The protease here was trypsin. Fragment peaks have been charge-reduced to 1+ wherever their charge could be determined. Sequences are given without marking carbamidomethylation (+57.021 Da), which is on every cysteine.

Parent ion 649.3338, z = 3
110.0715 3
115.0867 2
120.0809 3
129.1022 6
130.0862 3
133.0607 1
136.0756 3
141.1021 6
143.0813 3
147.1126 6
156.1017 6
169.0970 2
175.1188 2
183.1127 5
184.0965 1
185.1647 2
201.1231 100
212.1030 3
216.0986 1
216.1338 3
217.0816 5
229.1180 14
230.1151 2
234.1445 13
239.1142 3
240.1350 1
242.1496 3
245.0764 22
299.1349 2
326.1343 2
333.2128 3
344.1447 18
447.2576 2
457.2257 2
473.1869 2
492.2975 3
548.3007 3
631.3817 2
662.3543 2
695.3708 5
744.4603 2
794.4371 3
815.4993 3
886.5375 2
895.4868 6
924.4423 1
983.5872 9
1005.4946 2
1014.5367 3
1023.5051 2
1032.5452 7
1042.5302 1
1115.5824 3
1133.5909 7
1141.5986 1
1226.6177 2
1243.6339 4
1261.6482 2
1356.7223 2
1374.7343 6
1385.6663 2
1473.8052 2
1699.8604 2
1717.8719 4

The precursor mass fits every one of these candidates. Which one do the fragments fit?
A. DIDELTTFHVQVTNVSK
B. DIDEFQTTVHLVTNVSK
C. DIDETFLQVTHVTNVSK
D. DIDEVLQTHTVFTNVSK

Answer: D

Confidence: secure, 99%
Ion assignments: 201.1231 a2, 245.0764 int DE, 344.1447 b3, 229.1180 b2, 234.1445 y2, 1032.5452 y9, 1133.5909 y10, 895.4868 y8, 129.1022 y1-H2O, 1374.7343 y12, 147.1126 y1, 695.3708 y6, 217.0816 int DE-CO, 1243.6339 y11-H2O, 1717.8719 y15, 120.0809 Imm-F, 110.0715 Imm-H, 794.4371 y7, 130.0862 y1-NH3, 548.3007 y5, 239.1142 int TH, 1115.5824 y10-H2O, 216.1338 y2-H2O, 212.1030 int QT-H2O, 333.2128 y3, 242.1496 int LQ, 1014.5367 y9-H2O, 473.1869 b4, 1473.8052 y13, 457.2257 int IDEV, 1356.7223 y12-H2O, 230.1151 int QT, 447.2576 y4, 1261.6482 y11, 326.1343 b3-H2O, 1699.8604 y15-H2O, 216.0986 int TN